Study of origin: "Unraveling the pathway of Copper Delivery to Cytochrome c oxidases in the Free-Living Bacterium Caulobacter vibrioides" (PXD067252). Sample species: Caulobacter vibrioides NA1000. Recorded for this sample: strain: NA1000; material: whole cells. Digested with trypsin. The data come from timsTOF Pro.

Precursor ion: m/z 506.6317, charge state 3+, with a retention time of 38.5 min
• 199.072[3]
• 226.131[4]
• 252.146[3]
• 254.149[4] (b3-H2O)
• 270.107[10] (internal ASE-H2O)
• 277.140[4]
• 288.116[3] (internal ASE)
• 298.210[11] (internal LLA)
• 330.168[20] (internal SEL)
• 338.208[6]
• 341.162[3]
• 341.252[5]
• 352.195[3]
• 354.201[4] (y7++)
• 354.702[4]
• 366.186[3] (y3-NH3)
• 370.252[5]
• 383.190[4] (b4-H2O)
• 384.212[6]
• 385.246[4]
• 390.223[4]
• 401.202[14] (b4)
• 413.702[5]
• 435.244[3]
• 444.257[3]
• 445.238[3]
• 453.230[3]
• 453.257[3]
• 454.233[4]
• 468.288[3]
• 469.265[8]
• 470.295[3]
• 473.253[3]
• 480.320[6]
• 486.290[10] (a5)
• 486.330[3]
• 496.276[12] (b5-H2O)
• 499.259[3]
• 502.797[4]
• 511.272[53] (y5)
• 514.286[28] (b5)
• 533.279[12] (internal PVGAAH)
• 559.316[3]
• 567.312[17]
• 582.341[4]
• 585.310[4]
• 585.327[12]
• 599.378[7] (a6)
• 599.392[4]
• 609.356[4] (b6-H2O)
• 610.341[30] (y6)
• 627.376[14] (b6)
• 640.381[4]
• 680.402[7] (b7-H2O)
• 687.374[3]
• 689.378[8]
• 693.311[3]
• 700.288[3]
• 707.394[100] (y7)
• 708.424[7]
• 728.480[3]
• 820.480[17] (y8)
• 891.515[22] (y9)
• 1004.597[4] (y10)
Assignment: LASELLALPVGAAHR
Match probability: 0.99
Close rivals: none
Molecular formula: C68H116N20O19
Mass error: +0.5 ppm
Share of listed intensity explained: 67%
Backbone bonds with an ion: 7 of 14
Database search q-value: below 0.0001
Neutral mass: 1516.873 Da
Order not shown by the fragments: L1-E4, G11-R15